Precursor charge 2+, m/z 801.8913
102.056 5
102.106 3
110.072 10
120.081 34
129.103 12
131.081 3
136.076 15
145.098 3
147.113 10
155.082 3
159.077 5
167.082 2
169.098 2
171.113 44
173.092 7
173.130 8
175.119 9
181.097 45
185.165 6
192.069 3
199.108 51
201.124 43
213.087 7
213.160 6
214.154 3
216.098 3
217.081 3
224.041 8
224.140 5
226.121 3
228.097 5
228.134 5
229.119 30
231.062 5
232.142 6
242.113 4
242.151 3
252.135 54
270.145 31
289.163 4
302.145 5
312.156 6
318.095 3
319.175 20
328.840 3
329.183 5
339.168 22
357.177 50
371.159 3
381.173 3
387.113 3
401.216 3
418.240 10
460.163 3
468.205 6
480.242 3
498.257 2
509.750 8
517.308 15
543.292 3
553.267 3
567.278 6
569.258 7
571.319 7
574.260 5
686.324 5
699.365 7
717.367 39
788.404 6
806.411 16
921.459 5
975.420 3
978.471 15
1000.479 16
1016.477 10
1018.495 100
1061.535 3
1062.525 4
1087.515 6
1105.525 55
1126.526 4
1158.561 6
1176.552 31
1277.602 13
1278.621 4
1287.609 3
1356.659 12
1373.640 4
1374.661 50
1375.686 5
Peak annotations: imm E = 102.06; internal AS-CO = 131.08; internal TA-CO = 145.10; internal TA-H2O = 155.08; internal AS = 159.08; internal PT-CO = 171.11; internal TA = 173.09; y1 = 175.12; internal PT-H2O = 181.10; internal PT = 199.11; a2 = 201.12; internal PD = 213.09; b2 = 229.12; y2 = 232.14; internal PTA-H2O = 252.14; internal PTA = 270.15; y3-NH3 = 302.15; y3 = 319.18; internal PTAS = 357.18; internal ASPD = 371.16; y4-NH3 = 401.22; y4 = 418.24; b5-H2O = 480.24; b5 = 498.26; y9(2+) = 509.75; y5 = 517.31; y10(2+) = 553.27; b6-H2O = 567.28; internal PTASPD = 569.26; y6-H2O = 717.37; y7-H2O = 788.40; y7 = 806.41; y9-H2O = 1000.48; y9 = 1018.50; y10-H2O = 1087.52; y10 = 1105.53; y11-H2O = 1158.56; y11 = 1176.55; y12 = 1277.60; y13-H2O = 1356.66; y13 = 1374.66
Peptide call: VEPTASPDAW(diox)VVSGR
Estimated probability: 90%
Not ruled out: -
PTMs: dioxidation on W10
Precursor mass error: -0.3 ppm
Cleavages seen: 11 of 14
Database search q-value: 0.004
From protein: Large ribosomal subunit assembly factor BipA (bipA, O07631)
Residues: 349-363
Protein's organism: Bacillus subtilis
Measured neutral mass: 1601.768 Da

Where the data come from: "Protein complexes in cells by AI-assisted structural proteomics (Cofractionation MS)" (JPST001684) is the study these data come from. Sample origin: Bacillus subtilis subsp. subtilis str. 168. Experimental condition: strain: 168. Digestion protease: trypsin. Spectra from Q Exactive.